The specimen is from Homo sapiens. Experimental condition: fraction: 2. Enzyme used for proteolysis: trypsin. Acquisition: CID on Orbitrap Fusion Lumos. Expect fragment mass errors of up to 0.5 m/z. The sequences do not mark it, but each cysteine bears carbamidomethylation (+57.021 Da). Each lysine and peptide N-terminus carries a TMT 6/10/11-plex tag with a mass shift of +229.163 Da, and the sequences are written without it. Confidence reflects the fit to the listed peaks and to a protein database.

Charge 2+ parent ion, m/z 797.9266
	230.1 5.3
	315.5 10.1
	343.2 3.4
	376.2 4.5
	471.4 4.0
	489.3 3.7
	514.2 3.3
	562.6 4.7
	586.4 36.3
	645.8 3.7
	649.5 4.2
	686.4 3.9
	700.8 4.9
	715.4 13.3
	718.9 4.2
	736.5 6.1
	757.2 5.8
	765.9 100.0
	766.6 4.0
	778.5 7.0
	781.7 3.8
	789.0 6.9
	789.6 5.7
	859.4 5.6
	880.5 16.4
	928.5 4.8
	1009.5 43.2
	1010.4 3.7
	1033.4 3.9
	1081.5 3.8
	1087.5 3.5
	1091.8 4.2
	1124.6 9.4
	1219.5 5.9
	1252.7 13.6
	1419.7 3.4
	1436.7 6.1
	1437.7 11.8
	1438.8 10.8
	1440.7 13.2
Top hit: LQDEGSSSWK (99%)
PTMs: only the fixed ones
Calculated mass: 1593.8404 Da
Matched intensity: 47%
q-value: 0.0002
Organism: Homo sapiens
Residues the ladder does not order: G5-S6
Fragment annotation: 315.5 a1; 343.2 b1; 376.2 y1; 471.4 b2; 586.4 b3; 649.5 y3; 715.4 b4; 736.5 y4; 789.0 parent-H2O++; 859.4 b6; 880.5 y6; 928.5 b7-H2O; 1009.5 y7; 1010.4 y7 13C; 1033.4 b8; 1124.6 y8; 1219.5 b9; 1252.7 y9